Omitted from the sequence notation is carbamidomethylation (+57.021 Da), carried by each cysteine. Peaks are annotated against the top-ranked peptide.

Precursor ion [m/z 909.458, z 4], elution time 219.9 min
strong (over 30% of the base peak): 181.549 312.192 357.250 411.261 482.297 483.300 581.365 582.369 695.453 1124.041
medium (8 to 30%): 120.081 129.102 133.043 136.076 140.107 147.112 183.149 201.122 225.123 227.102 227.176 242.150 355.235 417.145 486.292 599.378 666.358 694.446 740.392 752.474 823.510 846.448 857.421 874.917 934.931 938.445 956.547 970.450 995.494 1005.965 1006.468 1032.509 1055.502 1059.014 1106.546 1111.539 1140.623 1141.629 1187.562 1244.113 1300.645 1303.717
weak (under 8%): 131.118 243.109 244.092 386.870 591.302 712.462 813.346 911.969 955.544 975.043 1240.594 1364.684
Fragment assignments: 581.365 y5-H2O, 357.250 y3, 147.112 y1, 1300.645 y11, 486.292 y4, 129.102 y1-H2O, 1140.623 y10, 133.043 immonium C(cam), 1111.539 b23 2+, 599.378 y5, 694.446 y6-H2O, 955.544 y8, 712.462 y6
Proposed peptides:
1) AGPSDSNLDGTVTEMAIHAAAVLLCGQNELLEPLK (90%)
Modified residues: only the fixed ones; Theoretical neutral mass: 3633.8018 Da; Bonds covered: 9 of 34; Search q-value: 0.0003; From protein: E3 ubiquitin-protein ligase RNF213 (RNF213, Q63HN8); Neutral mass: 3633.803 Da

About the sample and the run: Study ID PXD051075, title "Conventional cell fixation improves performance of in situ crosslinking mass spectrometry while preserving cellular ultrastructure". Organisms in this study: Escherichia coli and Homo sapiens. Conditions of this sample: strain: A549; material: cells; treatment: no fixation; dose: 1 mM labeling reagent; time: 30 min labeling; medium: Ham's F-12K with 10% FBS. The protease used was trypsin. Tandem mass spectra were obtained on Orbitrap Eclipse by means of HCD fragmentation.